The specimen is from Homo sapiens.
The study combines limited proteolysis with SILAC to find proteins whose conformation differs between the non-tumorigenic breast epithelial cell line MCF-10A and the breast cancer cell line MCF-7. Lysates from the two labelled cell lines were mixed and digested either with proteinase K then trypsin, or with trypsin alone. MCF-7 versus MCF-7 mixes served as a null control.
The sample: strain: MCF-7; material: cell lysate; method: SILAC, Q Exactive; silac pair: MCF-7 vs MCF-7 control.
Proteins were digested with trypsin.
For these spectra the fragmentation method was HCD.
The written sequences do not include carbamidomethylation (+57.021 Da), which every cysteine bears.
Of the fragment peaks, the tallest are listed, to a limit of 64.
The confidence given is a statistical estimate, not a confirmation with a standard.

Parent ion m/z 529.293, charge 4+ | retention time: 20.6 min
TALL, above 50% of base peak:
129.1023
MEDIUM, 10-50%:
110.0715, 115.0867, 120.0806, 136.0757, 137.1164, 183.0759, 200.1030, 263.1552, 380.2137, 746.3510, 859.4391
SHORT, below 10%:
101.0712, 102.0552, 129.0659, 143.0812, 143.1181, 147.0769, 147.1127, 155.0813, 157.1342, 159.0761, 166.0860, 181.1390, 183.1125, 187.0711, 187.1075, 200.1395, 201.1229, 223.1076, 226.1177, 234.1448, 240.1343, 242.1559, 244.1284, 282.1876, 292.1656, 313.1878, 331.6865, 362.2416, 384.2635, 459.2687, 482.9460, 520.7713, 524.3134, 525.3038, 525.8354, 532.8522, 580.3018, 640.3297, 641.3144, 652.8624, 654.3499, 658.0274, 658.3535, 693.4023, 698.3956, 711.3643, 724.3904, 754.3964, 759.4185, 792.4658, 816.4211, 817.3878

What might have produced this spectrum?
AAKLKEKYEKDVADYKSK
P(correct): 99%

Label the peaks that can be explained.
102.0552 [imm. E] | 115.0867 [a2] | 129.1023 [y1-H2O] | 136.0757 [imm. Y] | 143.0812 [b2] | 147.1127 [y1] | 234.1448 [y2] | 263.1552 [y4++] | 362.2416 [y3] | 384.2635 [b4] | 525.3038 [y4] | 640.3297 [y5] | 652.8624 [b11++] | 658.0274 [y16+++] | 711.3643 [y6]

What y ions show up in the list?
y1, y2, y3, y4, y5, y6 and y16.

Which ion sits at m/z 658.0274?
m/z 658.0274 is assigned as y16+++, that is, the last 16 residues (KLKEKYEKDVADYKSK), charge 3+.